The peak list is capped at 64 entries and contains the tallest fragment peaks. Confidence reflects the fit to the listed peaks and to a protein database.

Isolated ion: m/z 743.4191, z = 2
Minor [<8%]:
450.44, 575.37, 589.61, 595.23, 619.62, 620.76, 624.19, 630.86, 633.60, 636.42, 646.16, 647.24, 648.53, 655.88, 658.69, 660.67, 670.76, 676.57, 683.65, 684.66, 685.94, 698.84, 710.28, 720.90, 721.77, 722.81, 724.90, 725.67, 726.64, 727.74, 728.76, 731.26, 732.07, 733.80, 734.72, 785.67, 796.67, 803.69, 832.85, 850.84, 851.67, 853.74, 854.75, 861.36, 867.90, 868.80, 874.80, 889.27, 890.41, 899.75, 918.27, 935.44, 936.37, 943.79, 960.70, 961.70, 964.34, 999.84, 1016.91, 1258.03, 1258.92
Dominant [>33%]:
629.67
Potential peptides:
* EVPGSYGLPVLGAVK: 0.90
Modifications: none | Formula: C69H112N16O20 | Mass error: -0.2 ppm | Matched intensity: 56% | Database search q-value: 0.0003
Matched peaks:
* 683.65 = y7
* 853.74 = y9
* 1258.03 = y13
* 629.67 = y13 2+
* 803.69 = b8
* 620.76 = y13-H2O 2+
* 684.66 = y7 isotope
* 854.75 = y9 isotope
* 1258.92 = y13 isotope

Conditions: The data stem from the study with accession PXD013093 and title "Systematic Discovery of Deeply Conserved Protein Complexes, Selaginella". Derived from Selaginella moellendorffii. The proteins were cleaved with trypsin. Which instrument? Orbitrap Fusion Lumos. Fragment masses are of low resolution, good to about 0.5 m/z.